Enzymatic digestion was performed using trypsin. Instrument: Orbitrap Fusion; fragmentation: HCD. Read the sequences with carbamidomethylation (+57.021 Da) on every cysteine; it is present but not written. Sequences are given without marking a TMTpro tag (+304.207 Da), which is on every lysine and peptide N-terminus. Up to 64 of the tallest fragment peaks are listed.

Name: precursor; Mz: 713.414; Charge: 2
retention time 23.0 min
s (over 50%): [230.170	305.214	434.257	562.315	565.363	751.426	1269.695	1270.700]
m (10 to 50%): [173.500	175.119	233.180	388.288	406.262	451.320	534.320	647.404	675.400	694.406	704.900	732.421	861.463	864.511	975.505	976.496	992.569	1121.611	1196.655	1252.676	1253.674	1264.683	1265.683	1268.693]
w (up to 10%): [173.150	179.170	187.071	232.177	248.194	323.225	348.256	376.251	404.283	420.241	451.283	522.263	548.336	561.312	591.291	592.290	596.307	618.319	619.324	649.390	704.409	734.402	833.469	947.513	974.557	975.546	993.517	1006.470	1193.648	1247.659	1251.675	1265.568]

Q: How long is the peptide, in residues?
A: The peptide has 7 residues.

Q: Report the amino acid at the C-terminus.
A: Residue: lysine (K).

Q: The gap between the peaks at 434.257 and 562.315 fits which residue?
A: The match is glutamine (Q): gap 128.058, residue mass 128.059.

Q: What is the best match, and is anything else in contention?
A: EQIGENK
Confidence in the match: 0.99

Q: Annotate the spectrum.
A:
- internal GE, 187.071
- intact tag, 305.214
- a1, 406.262
- b1, 434.257
- y1, 451.320
- a2, 534.320
- y2-NH3, 548.336
- b2, 562.315
- y2, 565.363
- a3, 647.404
- b3, 675.400
- y3, 694.406
- precursor-H2O^2, 704.409
- precursor-NH3^2, 704.900
- b4, 732.421
- y4-NH3, 734.402
- y4, 751.426
- a5, 833.469
- b5, 861.463
- y5, 864.511
- a6, 947.513
- y6-H2O, 974.557
- b6, 975.505
- y6-NH3, 975.546
- y6, 992.569

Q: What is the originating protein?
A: Microtubule-actin cross-linking factor 1 (Macf1, D3ZHV2), residues 5184 to 5190 (not unique: other genes encoding it, 2).

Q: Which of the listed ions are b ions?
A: b1, b2, b3, b4, b5 and b6.

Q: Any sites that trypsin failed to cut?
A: The peptide contains none.